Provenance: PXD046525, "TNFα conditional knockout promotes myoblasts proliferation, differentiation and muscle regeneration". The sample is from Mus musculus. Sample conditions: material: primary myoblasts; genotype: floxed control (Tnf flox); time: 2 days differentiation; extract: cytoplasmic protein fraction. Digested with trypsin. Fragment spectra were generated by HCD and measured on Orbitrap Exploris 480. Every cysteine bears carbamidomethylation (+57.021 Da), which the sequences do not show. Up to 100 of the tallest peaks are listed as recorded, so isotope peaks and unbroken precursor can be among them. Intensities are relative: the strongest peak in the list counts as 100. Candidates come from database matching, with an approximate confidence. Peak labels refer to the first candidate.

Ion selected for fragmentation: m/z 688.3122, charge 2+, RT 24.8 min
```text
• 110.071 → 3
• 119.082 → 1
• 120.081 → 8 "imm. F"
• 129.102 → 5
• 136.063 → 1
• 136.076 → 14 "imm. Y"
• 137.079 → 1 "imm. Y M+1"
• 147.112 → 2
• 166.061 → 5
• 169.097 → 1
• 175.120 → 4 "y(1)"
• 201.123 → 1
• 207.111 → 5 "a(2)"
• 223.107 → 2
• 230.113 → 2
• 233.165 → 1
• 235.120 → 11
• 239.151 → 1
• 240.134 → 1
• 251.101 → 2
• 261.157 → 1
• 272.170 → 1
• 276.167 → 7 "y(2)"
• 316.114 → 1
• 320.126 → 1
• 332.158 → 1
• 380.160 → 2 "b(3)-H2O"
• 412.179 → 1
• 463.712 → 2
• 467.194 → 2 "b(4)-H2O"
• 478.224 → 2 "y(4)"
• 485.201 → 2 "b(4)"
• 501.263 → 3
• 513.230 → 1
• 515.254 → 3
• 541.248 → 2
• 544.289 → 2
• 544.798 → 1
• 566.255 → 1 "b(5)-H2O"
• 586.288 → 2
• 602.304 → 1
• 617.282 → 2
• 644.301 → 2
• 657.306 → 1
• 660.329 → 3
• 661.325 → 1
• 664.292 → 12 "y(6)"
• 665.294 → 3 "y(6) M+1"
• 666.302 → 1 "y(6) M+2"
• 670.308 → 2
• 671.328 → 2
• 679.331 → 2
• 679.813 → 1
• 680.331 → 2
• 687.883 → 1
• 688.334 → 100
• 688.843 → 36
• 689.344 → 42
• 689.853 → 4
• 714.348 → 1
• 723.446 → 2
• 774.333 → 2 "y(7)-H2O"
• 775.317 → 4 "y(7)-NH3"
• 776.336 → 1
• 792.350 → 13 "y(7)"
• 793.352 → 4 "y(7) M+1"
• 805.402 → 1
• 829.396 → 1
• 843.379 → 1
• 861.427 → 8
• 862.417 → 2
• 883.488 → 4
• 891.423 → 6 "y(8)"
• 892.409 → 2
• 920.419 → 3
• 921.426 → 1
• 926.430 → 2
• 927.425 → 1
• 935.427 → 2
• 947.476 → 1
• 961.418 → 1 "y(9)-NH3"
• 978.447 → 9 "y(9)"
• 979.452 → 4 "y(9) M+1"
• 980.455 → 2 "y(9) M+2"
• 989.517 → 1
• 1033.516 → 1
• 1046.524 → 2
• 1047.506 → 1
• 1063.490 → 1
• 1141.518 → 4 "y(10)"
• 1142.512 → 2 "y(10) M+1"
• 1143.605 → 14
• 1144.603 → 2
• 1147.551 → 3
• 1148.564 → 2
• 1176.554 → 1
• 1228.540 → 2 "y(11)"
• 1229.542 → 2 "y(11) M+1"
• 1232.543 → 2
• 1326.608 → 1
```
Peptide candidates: {"FSYSVQGESDTR": "99%"}
Calculated mass: 1374.6052 Da
Explained intensity: 27%
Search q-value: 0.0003
Source protein: BRCA2 and CDKN1A-interacting protein (Bccip, Q9CWI3)
Protein positions: 266-277
Measured neutral mass: 1374.610 Da
Order taken from the database: G7-E8, S9-D10